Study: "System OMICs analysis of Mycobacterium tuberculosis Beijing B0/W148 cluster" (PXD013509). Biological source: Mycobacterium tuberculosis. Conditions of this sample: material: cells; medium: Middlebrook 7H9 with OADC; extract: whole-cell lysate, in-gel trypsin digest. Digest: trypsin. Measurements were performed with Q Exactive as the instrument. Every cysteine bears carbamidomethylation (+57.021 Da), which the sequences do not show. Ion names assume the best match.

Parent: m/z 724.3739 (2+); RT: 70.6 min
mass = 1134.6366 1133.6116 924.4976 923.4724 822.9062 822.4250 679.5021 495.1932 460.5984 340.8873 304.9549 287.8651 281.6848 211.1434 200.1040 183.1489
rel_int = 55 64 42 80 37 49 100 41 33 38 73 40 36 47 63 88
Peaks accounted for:
822.43  y7
923.47  y8 +T
1133.61  y10 +PL
200.10  b3 +GAA
Peptide candidates:
#1 GAADPLTAFDQLTK (confidence 0.90)
Mass error: -1.5 ppm | Share of listed intensity explained: 29% | Bond coverage: 4 of 13 | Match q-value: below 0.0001 | From protein: UPF0603 protein Rv2345 (Rv2345, P9WFJ5) | Protein positions: 479-492 | Taxon: Mycobacterium tuberculosis | Order not shown by the fragments: G1-A3, P5-L6, A8-K14